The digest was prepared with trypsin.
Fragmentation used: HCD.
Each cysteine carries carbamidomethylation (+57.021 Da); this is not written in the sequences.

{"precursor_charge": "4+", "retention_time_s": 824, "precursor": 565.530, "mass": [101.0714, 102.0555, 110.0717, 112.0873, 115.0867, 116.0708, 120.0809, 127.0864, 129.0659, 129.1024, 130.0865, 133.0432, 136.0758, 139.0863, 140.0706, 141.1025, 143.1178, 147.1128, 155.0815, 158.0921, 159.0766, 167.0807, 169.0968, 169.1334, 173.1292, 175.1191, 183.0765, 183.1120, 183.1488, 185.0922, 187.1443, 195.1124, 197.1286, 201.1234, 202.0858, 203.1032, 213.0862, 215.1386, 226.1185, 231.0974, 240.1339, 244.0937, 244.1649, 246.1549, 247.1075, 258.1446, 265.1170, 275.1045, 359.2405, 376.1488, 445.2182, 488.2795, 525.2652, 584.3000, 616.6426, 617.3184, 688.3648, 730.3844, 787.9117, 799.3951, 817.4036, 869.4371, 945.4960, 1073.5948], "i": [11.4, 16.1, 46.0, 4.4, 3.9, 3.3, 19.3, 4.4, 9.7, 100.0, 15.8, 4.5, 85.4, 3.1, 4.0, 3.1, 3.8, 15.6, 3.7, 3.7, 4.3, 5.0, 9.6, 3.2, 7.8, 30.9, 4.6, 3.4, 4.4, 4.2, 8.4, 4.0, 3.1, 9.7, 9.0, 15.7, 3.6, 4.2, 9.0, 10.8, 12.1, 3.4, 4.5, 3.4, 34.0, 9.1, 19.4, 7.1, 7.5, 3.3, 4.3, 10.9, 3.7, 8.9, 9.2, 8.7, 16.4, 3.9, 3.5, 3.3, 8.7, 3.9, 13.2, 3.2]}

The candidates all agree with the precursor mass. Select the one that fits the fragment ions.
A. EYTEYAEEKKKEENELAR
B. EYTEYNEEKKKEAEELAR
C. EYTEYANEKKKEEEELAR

Option: B; peptide: EYTEYNEEKKKEAEELAR. Matched b and y ion counts: 4 for A, 10 for B and 5 for C.

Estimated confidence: 0.90
Assigned peaks: 136.0758 imm Y; 175.1191 y1; 265.1170 a2; 688.3648 y6; 102.0555 a1; 945.4960 y8; 488.2795 y4; 817.4036 y7; 617.3184 y5; 359.2405 y3; 275.1045 b2-18; 112.0873 imm R-17; 730.3844 y12(2+); 158.0921 y1-17; 246.1549 y2; 376.1488 b3-18; 799.3951 y7-18; 1073.5948 y9